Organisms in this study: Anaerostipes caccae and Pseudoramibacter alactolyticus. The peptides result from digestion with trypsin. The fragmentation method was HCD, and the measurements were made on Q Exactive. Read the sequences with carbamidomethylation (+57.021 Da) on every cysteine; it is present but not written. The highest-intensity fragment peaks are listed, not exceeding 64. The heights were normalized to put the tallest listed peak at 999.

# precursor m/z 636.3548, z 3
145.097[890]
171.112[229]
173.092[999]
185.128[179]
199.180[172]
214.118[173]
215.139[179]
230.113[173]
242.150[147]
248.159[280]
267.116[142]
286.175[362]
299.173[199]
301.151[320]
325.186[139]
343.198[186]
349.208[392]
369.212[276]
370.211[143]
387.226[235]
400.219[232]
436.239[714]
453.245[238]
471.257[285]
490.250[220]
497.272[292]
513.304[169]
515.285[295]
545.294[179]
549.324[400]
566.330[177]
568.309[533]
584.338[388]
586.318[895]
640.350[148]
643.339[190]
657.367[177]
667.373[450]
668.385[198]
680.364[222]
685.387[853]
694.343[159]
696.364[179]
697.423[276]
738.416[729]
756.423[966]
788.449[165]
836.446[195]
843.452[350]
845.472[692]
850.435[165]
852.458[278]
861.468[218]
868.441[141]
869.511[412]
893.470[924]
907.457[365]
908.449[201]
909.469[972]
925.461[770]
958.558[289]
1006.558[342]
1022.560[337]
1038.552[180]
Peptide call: TALTGAAVAILGGVM[Dioxidation]LSTTK, 0.50
Fragment assignments:
145.097[890] a2+
171.112[229] int(AV)
173.092[999] b2+
185.128[179] int(AL)
199.180[172] unknown
214.118[173] int(GGV)
215.139[179] int(LT)
230.113[173] int(TGA)
242.150[147] int(AAV)
248.159[280] y2+
267.116[142] unknown
286.175[362] b3+
299.173[199] int(GAAV)
301.151[320] int(TGAA)
325.186[139] unknown
343.198[186] int(ALTG)
349.208[392] y3+
369.212[276] b4-H2O+
370.211[143] unknown
387.226[235] b4+
400.219[232] unknown
436.239[714] y4+
453.245[238] unknown
471.257[285] unknown
490.250[220] unknown
497.272[292] b6-H2O+
513.304[169] unknown
515.285[295] b6+
545.294[179] unknown
549.324[400] y5+
566.330[177] unknown
568.309[533] b7-H2O+
584.338[388] unknown
586.318[895] b7+
640.350[148] unknown
643.339[190] unknown
657.367[177] unknown
667.373[450] b8-H2O+
668.385[198] unknown
680.364[222] unknown
685.387[853] b8+
694.343[159] y6-H2O+
696.364[179] unknown
697.423[276] unknown
738.416[729] b9-H2O+
756.423[966] b9+
788.449[165] unknown
836.446[195] unknown
843.452[350] unknown
845.472[692] unknown
850.435[165] y8-H2O+
852.458[278] unknown
861.468[218] unknown
868.441[141] y8+
869.511[412] b10+
893.470[924] unknown
907.457[365] y9-H2O+
908.449[201] unknown
909.469[972] unknown
925.461[770] y9+
958.558[289] unknown
1006.558[342] unknown
1022.560[337] unknown
1038.552[180] y10+